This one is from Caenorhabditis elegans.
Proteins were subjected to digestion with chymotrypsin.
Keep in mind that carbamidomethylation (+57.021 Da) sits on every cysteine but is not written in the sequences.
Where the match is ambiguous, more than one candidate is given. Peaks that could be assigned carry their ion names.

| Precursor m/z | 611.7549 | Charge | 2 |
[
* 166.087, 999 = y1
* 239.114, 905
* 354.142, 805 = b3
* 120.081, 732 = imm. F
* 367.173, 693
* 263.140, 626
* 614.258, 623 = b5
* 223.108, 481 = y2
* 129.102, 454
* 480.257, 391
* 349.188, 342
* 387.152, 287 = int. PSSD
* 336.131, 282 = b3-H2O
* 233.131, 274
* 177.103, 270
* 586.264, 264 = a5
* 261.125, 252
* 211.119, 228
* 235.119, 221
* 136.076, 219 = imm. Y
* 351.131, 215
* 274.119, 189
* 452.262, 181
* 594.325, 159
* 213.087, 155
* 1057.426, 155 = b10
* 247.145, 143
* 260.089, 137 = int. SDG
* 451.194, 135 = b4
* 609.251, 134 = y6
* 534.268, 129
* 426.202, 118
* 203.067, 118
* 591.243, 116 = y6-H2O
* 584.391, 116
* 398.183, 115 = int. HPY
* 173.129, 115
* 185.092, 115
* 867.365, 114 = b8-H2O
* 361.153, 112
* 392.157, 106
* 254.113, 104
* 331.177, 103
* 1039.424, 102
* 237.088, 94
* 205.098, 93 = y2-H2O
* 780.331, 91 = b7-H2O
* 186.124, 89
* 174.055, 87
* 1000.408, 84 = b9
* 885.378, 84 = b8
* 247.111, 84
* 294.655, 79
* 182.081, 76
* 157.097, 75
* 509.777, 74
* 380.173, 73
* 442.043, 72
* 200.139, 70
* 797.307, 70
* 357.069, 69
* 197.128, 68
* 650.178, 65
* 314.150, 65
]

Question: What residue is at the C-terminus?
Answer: It is phenylalanine (F).

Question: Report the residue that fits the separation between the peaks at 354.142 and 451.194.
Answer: The interval measures 97.052 and matches proline (P), residue mass 97.053.

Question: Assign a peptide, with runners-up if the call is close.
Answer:
* SEHPYPSSDGF (very strong)

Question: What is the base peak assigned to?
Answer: m/z 166.087 is due to y1, that is, the last residue (F), charge 1+.